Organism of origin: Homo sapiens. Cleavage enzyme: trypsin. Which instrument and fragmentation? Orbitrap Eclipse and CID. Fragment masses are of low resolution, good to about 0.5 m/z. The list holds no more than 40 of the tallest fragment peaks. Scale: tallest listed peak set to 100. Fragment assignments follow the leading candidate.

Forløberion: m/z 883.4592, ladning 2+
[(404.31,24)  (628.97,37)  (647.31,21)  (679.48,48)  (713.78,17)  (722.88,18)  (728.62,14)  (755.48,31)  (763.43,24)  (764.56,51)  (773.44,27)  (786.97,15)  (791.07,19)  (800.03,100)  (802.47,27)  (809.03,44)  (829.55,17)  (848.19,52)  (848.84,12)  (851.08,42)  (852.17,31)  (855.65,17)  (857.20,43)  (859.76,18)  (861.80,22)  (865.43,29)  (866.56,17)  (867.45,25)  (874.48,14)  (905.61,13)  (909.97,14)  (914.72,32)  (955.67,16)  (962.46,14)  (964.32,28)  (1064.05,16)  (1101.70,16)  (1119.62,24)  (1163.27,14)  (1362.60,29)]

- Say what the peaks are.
  y(6) = 647.31, y(13) = 1362.60, b(1) = 404.31, b(4) = 763.43, b(6) = 905.61, b(8) = 1119.62, b(9)++ = 628.97, b(10)++ = 679.48, b(11)++ = 722.88, b(12)++ = 773.44, b(13)++ = 809.03, b(8)-H2O = 1101.70, prec-H2O++ = 874.48

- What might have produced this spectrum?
  (tmtpro)-VPFDAATLHTSTAM
Certainty: confident
Alternatives: none close

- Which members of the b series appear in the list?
  b1, b4, b6, b8, b9, b10, b11, b12 and b13.

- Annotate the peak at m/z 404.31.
  The peak at m/z 404.31 is b(1): the first residue (V), charge 1+.

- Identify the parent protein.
  Gelsolin (GSN, P06396), residues 420 to 433; it is shared, with other genes numbering 1.